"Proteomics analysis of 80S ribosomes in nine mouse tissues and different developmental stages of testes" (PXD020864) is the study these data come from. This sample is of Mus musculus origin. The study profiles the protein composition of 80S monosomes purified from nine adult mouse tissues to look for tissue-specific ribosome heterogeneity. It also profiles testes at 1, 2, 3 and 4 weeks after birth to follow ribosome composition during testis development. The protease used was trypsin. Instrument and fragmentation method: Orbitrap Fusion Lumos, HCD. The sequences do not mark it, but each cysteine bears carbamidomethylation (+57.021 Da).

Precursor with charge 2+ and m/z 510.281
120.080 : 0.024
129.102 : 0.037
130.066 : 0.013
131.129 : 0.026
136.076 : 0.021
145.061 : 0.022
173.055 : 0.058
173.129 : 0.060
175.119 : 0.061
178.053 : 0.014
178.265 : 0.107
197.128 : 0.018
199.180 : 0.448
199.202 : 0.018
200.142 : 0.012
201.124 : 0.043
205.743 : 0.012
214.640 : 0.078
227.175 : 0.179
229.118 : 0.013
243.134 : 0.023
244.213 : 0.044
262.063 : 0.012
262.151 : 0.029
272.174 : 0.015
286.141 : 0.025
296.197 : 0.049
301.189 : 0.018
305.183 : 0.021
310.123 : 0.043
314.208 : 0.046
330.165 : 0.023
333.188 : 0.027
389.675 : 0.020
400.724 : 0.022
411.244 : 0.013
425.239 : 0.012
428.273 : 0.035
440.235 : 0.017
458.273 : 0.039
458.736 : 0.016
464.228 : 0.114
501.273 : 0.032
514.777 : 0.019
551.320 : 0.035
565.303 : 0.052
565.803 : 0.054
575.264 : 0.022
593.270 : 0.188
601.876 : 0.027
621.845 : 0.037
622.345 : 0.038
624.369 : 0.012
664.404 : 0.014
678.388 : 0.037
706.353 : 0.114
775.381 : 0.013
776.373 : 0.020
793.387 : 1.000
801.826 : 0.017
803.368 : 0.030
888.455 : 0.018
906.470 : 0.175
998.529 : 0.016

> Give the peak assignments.
| m/z | ion |
|---|---|
| 173.129 | LS-28 internal |
| 175.119 | y(1) |
| 199.180 | a(2) |
| 201.124 | LS internal |
| 227.175 | b(2) |
| 243.134 | LE internal |
| 262.151 | y(2) |
| 296.197 | b(3)-18 |
| 314.208 | b(3) |
| 330.165 | SLE internal |
| 333.188 | y(3) |
| 464.228 | y(4) |
| 501.273 | precursor-18^2 |
| 575.264 | y(5)-18 |
| 593.270 | y(5) |
| 706.353 | y(6) |
| 775.381 | y(7)-18 |
| 793.387 | y(7) |
| 888.455 | y(8)-18 |
| 906.470 | y(8) |

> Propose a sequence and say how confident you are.
ILSLEMASR
Conf.: 99%
Other contenders: none

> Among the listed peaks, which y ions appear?
y1, y2, y3, y4, y5, y6, y7 and y8.

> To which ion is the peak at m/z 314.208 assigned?
The signal at m/z 314.208 corresponds to b(3), namely the first 3 residues (ILS), charge 1+.

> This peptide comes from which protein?
Small ribosomal subunit protein uS15m (Mrps15, Q9DC71), residues 93 to 101.

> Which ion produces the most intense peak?
The ion y(7) gives the peak at m/z 793.387; it corresponds to the last 7 residues (SLEMASR), charge 1+.